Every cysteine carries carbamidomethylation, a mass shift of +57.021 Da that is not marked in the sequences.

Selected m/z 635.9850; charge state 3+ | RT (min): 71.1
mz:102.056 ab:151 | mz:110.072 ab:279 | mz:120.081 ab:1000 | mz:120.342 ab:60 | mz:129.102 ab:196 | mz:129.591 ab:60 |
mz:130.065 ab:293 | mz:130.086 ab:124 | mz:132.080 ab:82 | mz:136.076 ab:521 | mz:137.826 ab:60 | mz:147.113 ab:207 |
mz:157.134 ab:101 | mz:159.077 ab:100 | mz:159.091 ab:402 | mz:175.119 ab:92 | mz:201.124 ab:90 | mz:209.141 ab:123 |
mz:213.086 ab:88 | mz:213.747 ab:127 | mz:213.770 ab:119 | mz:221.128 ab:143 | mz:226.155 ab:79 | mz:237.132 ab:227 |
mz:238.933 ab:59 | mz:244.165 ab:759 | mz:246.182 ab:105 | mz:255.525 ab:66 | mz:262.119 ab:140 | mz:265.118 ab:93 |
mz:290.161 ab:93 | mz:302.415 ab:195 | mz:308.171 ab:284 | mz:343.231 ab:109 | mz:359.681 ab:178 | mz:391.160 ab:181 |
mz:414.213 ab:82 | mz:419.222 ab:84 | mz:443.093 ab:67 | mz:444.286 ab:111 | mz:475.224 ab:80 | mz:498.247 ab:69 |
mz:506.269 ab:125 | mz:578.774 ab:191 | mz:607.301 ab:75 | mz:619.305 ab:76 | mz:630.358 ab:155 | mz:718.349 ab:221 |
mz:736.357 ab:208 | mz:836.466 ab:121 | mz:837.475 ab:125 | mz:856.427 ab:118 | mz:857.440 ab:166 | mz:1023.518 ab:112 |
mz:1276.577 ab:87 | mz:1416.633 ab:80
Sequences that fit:
* HVAPTETFTYEWTVPK | 0.99
Calculated mass: 1904.9309 Da; Cleavages seen: 10 of 15; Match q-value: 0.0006; Species: Homo sapiens; Precursor neutral mass: 1904.933 Da; Termini: one end was not made by the enzyme; Residues whose order the peaks leave open: H1-V2, P4-T5, E6-T7, T9-E11
Marked peaks:
immonium E 102.056
immonium H 110.072
immonium F 120.081
y(1)-H2O+ 129.102
y(1)-NH3+ 130.086
immonium Y 136.076
y(1)+ 147.113
immonium W 159.091
int(TV) 201.124
a(2)+ 209.141
y(2)-H2O+ 226.155
b(2)+ 237.132
y(2)+ 244.165
int(TY) 265.118
b(3)-H2O+ 290.161
b(3)+ 308.171
y(3)+ 343.231
b(7)-H2O++ 359.681
y(4)+ 444.286
b(5)+ 506.269
y(5)+ 630.358
b(7)-H2O+ 718.349
b(7)+ 736.357
y(8)+ 1023.518
b(11)+ 1276.577

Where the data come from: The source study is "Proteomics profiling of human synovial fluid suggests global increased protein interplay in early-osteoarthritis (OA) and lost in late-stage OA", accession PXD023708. Biological source: Homo sapiens. The sample: material: synovial fluid; clinical group: knee osteoarthritis. Digestion enzyme: trypsin. Precursors were fragmented using HCD; instrument: Q Exactive HF-X.